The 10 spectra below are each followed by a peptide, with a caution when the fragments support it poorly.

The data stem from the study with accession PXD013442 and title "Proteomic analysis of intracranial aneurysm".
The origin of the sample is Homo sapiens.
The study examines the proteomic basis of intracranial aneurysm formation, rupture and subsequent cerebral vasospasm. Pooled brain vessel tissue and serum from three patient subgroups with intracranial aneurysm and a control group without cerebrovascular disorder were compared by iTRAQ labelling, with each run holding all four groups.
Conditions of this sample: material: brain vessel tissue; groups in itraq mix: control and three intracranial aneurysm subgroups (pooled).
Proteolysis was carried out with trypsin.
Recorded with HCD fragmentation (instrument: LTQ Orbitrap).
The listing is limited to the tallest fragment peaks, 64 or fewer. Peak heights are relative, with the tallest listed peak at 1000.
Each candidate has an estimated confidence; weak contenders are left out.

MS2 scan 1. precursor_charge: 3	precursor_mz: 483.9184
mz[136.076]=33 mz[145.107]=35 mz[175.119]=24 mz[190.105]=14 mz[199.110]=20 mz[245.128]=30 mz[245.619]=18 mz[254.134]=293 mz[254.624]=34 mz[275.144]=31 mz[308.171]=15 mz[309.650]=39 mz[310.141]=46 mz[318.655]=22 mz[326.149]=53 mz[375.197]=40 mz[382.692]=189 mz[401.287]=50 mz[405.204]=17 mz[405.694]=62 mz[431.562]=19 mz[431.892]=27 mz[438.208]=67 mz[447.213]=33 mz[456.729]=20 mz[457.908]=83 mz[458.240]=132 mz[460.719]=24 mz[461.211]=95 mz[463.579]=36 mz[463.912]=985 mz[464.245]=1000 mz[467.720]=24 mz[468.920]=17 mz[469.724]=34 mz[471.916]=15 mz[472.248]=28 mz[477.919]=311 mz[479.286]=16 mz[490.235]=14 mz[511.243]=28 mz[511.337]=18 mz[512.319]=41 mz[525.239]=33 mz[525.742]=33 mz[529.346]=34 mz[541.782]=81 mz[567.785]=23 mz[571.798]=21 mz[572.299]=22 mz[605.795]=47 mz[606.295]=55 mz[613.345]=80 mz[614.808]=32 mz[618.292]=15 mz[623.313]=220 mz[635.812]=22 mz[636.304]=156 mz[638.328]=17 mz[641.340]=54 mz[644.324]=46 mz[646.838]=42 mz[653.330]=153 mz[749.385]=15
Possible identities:
  (+144.10)-YLGYLEQLLR, carrying a calcium ion in place of two protons (+37.947 Da) at an undetermined site [40%]
Neutral mass: 1448.733 Da
Marked peaks: [(136.08, "Y immonium"), (175.12, "y1"), (308.17, "b1"), (401.29, "y3"), (477.92, "prec-H2O(3+)"), (511.34, "y4-H2O"), (512.32, "y4-NH3"), (529.35, "y4"), (571.80, "y9(2+)"), (572.30, "y9(2+) M+1"), (613.35, "a4"), (641.34, "b4")]

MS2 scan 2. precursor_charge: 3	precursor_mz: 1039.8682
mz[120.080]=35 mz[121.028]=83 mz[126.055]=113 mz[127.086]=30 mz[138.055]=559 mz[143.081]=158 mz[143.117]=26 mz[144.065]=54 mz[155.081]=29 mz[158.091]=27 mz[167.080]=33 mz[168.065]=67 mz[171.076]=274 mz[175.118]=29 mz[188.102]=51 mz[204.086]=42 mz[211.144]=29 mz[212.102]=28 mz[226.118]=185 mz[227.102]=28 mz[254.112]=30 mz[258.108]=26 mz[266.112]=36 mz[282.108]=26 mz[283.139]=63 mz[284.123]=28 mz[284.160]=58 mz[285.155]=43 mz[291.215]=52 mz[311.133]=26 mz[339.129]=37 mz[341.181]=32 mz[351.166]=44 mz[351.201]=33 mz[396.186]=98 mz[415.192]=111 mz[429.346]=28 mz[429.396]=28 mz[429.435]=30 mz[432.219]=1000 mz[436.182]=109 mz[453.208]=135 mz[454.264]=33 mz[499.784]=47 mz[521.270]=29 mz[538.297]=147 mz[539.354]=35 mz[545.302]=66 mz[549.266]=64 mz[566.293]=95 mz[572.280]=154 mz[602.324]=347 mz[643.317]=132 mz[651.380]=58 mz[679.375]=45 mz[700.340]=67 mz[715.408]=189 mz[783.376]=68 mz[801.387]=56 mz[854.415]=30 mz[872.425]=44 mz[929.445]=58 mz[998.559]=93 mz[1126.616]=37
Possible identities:
  (+144.10)-GPSGEAGTAGP(+15.99)P(+15.99)GTP(+15.99)GPQGLLGAP(+15.99)GILGLP(+15.99)GSR [20%]
  (+144.10)-GPSGEAGTAGPP(+15.99)GTP(+15.99)GP(+15.99)QGLLGAP(+15.99)GILGLP(+15.99)GSR [15%]
Neutral mass: 3116.583 Da
Marked peaks for the leading candidate: [(127.09, "internal-GP-CO"), (143.08, "internal-GP(+15.99)-CO"), (155.08, "internal-GP"), (158.09, "y1-NH3"), (171.08, "internal-GP(+15.99)"), (175.12, "y1"), (226.12, "internal-PQ"), (227.10, "internal-P(+15.99)P(+15.99)"), (258.11, "internal-GEA"), (283.14, "internal-GPQ"), (284.12, "internal-GP(+15.99)P(+15.99)"), (284.16, "internal-P(+15.99)GI"), (341.18, "internal-GLP(+15.99)G"), (396.19, "internal-P(+15.99)GPQ"), (415.19, "y4-NH3"), (432.22, "y4"), (453.21, "internal-P(+15.99)GPQG"), (454.26, "internal-P(+15.99)GILG"), (499.78, "y10(2+)"), (545.30, "y5"), (566.29, "internal-P(+15.99)GPQGL"), (572.28, "b5"), (602.32, "y6"), (643.32, "b6"), (700.34, "b7"), (715.41, "y7"), (783.38, "b8-H2O"), (801.39, "b8"), (854.42, "b9-H2O"), (872.43, "b9"), (929.45, "b10"), (998.56, "y10"), (1126.62, "y12")]

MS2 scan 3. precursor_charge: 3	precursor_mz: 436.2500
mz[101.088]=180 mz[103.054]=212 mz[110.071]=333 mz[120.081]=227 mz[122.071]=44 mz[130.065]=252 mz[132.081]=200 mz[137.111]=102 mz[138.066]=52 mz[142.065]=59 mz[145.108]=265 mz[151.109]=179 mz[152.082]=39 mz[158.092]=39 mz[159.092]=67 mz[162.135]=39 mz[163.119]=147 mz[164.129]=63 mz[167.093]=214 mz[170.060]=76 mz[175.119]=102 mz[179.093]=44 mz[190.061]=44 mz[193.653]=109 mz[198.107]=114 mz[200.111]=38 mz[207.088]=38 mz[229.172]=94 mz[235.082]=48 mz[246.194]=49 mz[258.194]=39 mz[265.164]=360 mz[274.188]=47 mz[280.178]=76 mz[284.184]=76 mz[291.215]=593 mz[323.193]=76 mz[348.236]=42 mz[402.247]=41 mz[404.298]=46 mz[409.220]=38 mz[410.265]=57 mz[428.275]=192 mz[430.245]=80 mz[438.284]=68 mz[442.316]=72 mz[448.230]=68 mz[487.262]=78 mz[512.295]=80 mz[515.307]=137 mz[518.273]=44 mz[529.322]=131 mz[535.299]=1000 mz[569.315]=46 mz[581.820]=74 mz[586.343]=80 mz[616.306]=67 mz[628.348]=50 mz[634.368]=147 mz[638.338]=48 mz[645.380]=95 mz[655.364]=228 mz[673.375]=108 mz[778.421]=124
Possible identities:
  (+144.10)-RLDGSVD(-18.01)FK(+144.10) [90%]
Modifications: an iTRAQ 4-plex tag on the N-terminus, dehydration on D7 and an iTRAQ 4-plex tag on K9
Share of listed intensity explained: 49%
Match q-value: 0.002
Neutral mass: 1305.728 Da
Marked peaks: [(120.08, "F immonium"), (145.11, "intact tag"), (151.11, "b1(2+)"), (265.16, "b3(2+)"), (274.19, "y1-NH3"), (291.22, "y1"), (430.25, "prec-H2O(3+)"), (438.28, "y2"), (512.30, "b3-NH3"), (518.27, "y3-NH3"), (529.32, "b3"), (535.30, "y3"), (569.32, "b4-NH3"), (586.34, "b4"), (634.37, "y4"), (645.38, "a5"), (655.36, "b5-H2O"), (673.38, "b5"), (778.42, "y6")]

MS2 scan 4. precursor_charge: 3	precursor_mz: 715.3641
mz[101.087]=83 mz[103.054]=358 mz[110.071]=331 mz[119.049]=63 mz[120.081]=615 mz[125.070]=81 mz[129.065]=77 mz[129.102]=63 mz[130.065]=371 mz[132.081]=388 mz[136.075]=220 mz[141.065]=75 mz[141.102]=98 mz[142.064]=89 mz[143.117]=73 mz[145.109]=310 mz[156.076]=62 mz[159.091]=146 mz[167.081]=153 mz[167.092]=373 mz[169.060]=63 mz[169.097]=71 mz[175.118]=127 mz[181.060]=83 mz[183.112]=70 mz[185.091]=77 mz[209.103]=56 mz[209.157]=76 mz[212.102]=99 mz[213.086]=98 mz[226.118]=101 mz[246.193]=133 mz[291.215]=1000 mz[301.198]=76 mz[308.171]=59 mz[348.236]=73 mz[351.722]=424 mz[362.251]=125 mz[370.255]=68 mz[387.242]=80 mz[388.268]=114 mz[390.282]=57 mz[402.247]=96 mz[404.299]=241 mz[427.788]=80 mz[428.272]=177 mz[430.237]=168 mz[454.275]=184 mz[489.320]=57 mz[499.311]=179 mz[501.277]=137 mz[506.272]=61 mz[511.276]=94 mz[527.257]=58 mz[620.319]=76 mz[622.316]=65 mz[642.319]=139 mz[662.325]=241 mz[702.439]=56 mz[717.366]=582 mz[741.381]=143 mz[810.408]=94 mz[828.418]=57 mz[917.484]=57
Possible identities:
  (+144.10)-H(+57.02)TAMVSWGGVSIPNSPFR [70%]
Neutral mass: 2143.070 Da
Marked peaks: [(110.07, "H immonium"), (120.08, "F immonium"), (145.11, "intact tag"), (159.09, "W immonium"), (175.12, "y1"), (506.27, "y4"), (511.28, "b3"), (527.26, "b8-H2O(2+)"), (620.32, "y5"), (642.32, "b4"), (717.37, "y6"), (741.38, "b5"), (810.41, "b6-H2O"), (828.42, "b6"), (917.48, "y8")]

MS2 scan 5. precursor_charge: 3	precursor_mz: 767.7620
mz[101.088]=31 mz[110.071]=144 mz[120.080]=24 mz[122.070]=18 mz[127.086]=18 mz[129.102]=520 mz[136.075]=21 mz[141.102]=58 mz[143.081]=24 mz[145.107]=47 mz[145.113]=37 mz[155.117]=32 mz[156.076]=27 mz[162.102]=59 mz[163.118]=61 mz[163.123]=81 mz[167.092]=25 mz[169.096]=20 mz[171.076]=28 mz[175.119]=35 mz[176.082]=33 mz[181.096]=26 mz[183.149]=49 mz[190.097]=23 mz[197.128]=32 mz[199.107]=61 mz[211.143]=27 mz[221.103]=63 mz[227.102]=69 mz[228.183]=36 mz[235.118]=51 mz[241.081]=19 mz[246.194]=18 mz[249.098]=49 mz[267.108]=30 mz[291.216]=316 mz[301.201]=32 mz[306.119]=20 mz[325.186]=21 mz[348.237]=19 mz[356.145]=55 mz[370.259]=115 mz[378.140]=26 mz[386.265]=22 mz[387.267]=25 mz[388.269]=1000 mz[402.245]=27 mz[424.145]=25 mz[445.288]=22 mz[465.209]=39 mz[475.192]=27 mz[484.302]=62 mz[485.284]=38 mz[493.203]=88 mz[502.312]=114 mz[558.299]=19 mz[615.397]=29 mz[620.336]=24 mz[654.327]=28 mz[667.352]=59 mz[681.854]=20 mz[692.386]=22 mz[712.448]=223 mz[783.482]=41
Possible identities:
  (+144.10)-VAPEEH(+57.02)PTLLTEAPLNPK(+144.10) [25%]
  (+144.10)-VAPE(+57.02)EHPTLLTEAPLNPK(+144.10) [5%]
  (+144.10)-VAPEE(+57.02)HPTLLTEAPLNPK(+144.10) [5%]
Neutral mass: 2300.264 Da
Marked peaks for the leading candidate: [(110.07, "H immonium"), (141.10, "internal-AP-CO"), (169.10, "internal-AP"), (181.10, "internal-PT-H2O"), (183.15, "internal-PL-CO"), (199.11, "internal-PT"), (211.14, "internal-PL"), (227.10, "internal-PE"), (291.22, "y1"), (325.19, "internal-PLN"), (356.15, "internal-PEE"), (370.26, "y2-H2O"), (388.27, "y2"), (484.30, "y3-H2O"), (485.28, "y3-NH3"), (502.31, "y3"), (615.40, "y4"), (712.45, "y5"), (783.48, "y6")]

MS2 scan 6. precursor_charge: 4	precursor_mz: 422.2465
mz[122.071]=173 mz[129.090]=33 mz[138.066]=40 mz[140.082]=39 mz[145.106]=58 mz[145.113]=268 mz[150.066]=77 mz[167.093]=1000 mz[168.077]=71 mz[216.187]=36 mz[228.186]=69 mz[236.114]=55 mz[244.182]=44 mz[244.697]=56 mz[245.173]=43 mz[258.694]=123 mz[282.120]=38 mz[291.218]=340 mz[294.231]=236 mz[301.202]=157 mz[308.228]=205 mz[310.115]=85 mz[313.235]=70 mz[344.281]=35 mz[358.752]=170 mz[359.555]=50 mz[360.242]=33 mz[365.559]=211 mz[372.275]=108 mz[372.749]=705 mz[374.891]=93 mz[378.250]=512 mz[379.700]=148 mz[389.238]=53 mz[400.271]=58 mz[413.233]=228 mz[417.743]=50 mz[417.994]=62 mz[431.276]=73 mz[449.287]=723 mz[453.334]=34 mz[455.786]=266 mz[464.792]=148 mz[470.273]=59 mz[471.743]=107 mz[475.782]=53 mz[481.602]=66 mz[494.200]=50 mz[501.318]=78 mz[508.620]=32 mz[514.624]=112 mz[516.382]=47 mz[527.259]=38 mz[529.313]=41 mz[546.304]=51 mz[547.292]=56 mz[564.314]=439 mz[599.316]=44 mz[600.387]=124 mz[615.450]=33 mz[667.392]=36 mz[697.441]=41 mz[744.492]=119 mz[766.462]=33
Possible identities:
  (+144.10)-VK(+144.10)VEPSH(+57.02)DASK(+144.10) [75%]
Neutral mass: 1684.957 Da
Marked peaks: [(216.19, "a1"), (244.18, "b1"), (258.69, "b2(2+)"), (282.12, "internal-SH(+57.02)"), (291.22, "y1"), (308.23, "b3(2+)"), (310.12, "internal-H(+57.02)D"), (344.28, "internal-K(+144.10)V-CO"), (360.24, "y2-H2O"), (372.28, "internal-K(+144.10)V"), (372.75, "b4(2+)"), (374.89, "b7(3+)"), (378.25, "y2"), (379.70, "y5(2+)"), (413.23, "b8(3+)"), (417.74, "prec-H2O(4+)"), (417.99, "prec-NH3(4+)"), (431.28, "y3-H2O"), (449.29, "y3"), (455.79, "b6-H2O(2+)"), (464.79, "b6(2+)"), (471.74, "y7(2+)"), (481.60, "y10(3+)"), (494.20, "internal-PSH(+57.02)D"), (501.32, "internal-K(+144.10)VE"), (516.38, "b2"), (527.26, "y8-H2O(2+)"), (546.30, "y4-H2O"), (547.29, "y4-NH3"), (564.31, "y4"), (615.45, "b3"), (744.49, "b4")]

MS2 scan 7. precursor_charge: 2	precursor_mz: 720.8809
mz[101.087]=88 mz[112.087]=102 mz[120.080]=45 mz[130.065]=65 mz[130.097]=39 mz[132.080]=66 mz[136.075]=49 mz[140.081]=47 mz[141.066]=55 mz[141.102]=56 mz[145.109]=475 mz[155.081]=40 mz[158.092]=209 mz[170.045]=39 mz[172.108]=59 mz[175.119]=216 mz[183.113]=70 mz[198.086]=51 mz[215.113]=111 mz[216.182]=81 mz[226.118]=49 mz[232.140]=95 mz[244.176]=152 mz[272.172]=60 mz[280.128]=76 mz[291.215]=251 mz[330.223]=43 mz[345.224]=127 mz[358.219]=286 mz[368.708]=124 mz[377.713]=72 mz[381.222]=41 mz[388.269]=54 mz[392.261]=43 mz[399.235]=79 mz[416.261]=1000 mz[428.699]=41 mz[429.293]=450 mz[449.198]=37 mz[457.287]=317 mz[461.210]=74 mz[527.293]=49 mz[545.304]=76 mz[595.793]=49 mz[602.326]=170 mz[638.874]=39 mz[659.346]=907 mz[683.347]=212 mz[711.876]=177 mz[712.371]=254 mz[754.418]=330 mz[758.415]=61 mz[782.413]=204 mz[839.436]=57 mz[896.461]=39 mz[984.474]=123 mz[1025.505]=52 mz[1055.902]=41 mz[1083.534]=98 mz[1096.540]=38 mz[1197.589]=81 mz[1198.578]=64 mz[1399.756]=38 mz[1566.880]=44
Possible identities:
  (+144.10)-VNVD(-18.01)EVGGEALGR [50%]
  (+144.10)-VNVDE(-18.01)VGGEALGR [40%]
Neutral mass: 1439.747 Da
Marked peaks for the leading candidate: [(112.09, "R-NH3 immonium"), (145.11, "intact tag"), (158.09, "y1-NH3"), (175.12, "y1"), (215.11, "y2-NH3"), (216.18, "a1"), (232.14, "y2"), (244.18, "b1"), (330.22, "a2"), (345.22, "y3"), (358.22, "b2"), (399.24, "y4-NH3"), (416.26, "y4"), (429.29, "a3"), (457.29, "b3"), (527.29, "y5-H2O"), (545.30, "y5"), (602.33, "y6"), (659.35, "y7"), (683.35, "b5"), (711.88, "prec-H2O(2+)"), (712.37, "prec-NH3(2+)"), (754.42, "a6"), (758.42, "y8"), (782.41, "b6"), (839.44, "b7"), (896.46, "b8"), (984.47, "y10"), (1025.51, "b9"), (1083.53, "y11"), (1096.54, "b10"), (1197.59, "y12")]

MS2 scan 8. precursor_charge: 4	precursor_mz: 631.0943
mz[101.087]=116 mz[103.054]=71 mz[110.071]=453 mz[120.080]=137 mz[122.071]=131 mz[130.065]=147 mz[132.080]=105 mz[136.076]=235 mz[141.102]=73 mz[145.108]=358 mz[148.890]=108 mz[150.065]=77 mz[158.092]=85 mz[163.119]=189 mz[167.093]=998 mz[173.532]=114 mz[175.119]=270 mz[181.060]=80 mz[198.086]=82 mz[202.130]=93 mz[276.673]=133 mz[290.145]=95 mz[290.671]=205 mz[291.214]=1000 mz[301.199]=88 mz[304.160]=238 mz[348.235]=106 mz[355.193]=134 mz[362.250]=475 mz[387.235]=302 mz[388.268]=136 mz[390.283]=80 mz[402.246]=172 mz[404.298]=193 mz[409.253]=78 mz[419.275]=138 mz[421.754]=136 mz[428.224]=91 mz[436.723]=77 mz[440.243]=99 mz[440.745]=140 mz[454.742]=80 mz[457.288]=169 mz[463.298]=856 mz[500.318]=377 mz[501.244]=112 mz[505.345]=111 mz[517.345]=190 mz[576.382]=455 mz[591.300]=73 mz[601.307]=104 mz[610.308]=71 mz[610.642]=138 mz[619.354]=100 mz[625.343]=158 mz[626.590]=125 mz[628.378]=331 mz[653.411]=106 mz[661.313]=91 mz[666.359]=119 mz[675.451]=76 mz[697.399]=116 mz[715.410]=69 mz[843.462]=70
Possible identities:
  (+144.10)-LEIQSQVDSQHVGH(+57.02)SVLTAK(+144.10) [35%]
  (+144.10)-LEIQSQVDSQH(+57.02)VGHSVLTAK(+144.10) [30%]
  (+144.10)-LEIQSQVD(+57.02)SQHVGHSVLTAK(+144.10) [5%]
Neutral mass: 2520.348 Da
Marked peaks for the leading candidate: [(110.07, "H immonium"), (145.11, "intact tag"), (291.21, "y1"), (362.25, "y2"), (387.24, "b2"), (463.30, "y3"), (500.32, "b3"), (576.38, "y4"), (626.59, "prec-H2O(4+)"), (628.38, "b4"), (675.45, "y5"), (697.40, "b5-H2O"), (715.41, "b5"), (843.46, "b6")]

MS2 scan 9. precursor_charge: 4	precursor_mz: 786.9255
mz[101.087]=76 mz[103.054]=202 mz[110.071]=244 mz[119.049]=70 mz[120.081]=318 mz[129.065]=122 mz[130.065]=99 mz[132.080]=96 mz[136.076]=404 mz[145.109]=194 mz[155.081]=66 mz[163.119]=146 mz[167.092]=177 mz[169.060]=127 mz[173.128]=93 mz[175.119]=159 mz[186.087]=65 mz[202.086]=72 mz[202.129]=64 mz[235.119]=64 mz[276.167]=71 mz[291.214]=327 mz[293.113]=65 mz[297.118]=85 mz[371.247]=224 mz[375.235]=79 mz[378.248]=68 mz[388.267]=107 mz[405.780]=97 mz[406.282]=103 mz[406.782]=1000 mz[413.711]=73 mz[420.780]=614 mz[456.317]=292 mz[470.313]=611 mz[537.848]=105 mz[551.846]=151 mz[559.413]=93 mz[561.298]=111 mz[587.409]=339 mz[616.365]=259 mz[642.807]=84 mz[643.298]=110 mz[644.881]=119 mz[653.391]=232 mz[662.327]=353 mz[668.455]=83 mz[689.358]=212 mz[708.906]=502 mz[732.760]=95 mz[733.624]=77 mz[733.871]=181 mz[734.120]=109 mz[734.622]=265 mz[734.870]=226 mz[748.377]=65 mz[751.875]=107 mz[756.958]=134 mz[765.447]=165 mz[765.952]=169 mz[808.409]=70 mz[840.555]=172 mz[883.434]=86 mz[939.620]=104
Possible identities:
  (+144.10)-GLK(+144.10)PGVVYEGQLISIQQYGHQE(+57.02)VTR [75%]
Neutral mass: 3143.673 Da
Marked peaks: [(110.07, "H immonium"), (136.08, "Y immonium"), (145.11, "intact tag"), (155.08, "internal-PG"), (175.12, "y1"), (186.09, "internal-GQ"), (202.13, "b1"), (276.17, "y2"), (293.11, "internal-YE"), (371.25, "b5(2+)"), (375.24, "y3"), (413.71, "y6(2+)"), (420.78, "b6(2+)"), (470.31, "b7(2+)"), (551.85, "b8(2+)"), (559.41, "a3"), (561.30, "y4"), (587.41, "b3"), (616.37, "b9(2+)"), (642.81, "y10-H2O(2+)"), (643.30, "y10-NH3(2+)"), (644.88, "b10(2+)"), (689.36, "y5"), (708.91, "b11(2+)"), (751.88, "y12(2+)"), (765.45, "b12(2+)"), (765.95, "b12(2+) M+1"), (808.41, "y13(2+)"), (840.56, "b6"), (883.43, "y7"), (939.62, "b7")]

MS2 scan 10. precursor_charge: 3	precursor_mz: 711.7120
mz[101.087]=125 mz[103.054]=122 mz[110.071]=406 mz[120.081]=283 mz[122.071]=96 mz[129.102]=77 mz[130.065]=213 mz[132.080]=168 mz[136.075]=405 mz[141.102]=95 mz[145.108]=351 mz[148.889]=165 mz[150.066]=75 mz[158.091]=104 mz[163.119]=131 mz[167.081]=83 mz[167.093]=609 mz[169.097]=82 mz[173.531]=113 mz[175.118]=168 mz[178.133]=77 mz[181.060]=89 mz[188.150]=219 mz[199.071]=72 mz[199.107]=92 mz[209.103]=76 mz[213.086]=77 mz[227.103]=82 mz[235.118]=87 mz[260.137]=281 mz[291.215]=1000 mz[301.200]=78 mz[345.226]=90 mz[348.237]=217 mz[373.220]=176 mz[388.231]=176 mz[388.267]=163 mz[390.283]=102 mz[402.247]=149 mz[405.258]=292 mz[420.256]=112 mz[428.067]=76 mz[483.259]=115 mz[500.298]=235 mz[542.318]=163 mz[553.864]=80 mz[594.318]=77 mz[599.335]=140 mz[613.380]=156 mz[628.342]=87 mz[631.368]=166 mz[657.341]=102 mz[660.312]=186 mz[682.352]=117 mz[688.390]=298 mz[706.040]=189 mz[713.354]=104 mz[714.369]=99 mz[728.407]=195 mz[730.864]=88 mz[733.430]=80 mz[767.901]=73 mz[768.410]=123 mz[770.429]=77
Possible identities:
  (+144.10)-DLPETLNELH(+57.02)LDHNK(+144.10) [45%]
  (+144.10)-DLPETLNE(+57.02)LHLDHNK(+144.10) [15%]
  (+144.10)-DLPE(+57.02)TLNELHLDHNK(+144.10) [5%]
Neutral mass: 2132.114 Da
Marked peaks for the leading candidate: [(110.07, "H immonium"), (145.11, "intact tag"), (260.14, "b1"), (291.22, "y1"), (345.23, "a2"), (373.22, "b2"), (388.23, "y2-NH3"), (405.26, "y2"), (542.32, "y3"), (657.34, "y4"), (682.35, "b10(2+)"), (706.04, "prec-NH3(3+)"), (767.90, "y11(2+)"), (768.41, "y11(2+) M+1"), (770.43, "y5")]